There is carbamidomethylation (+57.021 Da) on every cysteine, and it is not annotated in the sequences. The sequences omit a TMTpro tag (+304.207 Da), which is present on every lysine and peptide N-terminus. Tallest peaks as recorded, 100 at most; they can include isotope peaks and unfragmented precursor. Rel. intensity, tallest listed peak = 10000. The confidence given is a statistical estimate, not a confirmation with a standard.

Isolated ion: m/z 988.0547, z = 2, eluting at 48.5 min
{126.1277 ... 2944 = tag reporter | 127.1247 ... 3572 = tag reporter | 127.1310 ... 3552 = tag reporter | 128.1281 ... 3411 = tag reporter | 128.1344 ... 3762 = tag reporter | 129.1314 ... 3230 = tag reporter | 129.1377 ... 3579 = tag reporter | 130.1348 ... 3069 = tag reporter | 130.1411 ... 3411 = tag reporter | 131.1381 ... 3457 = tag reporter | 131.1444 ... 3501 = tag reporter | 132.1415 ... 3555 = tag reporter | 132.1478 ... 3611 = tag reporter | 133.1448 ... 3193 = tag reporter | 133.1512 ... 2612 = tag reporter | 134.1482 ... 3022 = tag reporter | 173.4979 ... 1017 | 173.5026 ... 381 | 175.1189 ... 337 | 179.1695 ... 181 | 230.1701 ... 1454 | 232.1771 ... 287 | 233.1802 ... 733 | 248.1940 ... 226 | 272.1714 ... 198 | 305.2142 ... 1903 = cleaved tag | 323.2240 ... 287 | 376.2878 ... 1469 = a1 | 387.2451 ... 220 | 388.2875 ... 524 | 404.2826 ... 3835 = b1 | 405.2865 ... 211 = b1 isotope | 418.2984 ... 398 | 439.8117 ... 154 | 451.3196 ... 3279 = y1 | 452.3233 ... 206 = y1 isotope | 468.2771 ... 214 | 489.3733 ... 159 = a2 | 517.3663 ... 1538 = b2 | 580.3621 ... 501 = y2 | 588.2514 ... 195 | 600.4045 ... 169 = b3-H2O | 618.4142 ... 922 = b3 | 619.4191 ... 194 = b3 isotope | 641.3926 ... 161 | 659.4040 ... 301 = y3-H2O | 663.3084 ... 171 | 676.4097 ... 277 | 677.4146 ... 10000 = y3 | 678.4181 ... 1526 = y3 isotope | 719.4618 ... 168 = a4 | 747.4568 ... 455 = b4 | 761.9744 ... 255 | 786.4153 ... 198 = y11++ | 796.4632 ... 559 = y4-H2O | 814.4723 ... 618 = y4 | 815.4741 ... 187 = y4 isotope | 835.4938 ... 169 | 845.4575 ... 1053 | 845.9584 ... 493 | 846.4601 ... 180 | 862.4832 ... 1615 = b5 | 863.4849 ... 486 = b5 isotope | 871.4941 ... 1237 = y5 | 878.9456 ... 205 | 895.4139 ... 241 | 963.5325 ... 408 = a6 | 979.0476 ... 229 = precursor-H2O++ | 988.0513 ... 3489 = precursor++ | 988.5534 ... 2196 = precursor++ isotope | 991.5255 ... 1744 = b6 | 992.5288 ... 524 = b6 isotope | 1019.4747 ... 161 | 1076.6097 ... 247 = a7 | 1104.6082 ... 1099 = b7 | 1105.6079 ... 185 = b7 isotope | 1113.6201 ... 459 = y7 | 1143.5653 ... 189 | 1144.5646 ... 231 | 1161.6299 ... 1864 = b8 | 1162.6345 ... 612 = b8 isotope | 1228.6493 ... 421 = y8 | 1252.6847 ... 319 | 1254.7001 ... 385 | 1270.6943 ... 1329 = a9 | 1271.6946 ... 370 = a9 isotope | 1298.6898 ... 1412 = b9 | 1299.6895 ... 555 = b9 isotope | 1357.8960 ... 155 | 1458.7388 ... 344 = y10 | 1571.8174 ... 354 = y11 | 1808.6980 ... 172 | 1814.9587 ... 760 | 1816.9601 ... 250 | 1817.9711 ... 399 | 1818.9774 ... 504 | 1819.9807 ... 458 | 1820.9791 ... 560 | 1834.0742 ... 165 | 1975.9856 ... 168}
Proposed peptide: VLTEDELGHPEK
ID confidence: near certain, 99%
PTMs: only the fixed ones
Elemental formula: C75[13C]14H145N17[15N]4O28
Monoisotopic mass: 1974.0919 Da
Error: +1.5 ppm
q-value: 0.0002
Order not shown by the fragments: none

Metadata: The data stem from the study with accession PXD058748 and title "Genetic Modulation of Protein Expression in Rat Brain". Origin (species): Rattus norvegicus. The sample: material: whole brain. Protease: trypsin. The measurements used Orbitrap Fusion as the mass spectrometer and HCD for fragmentation.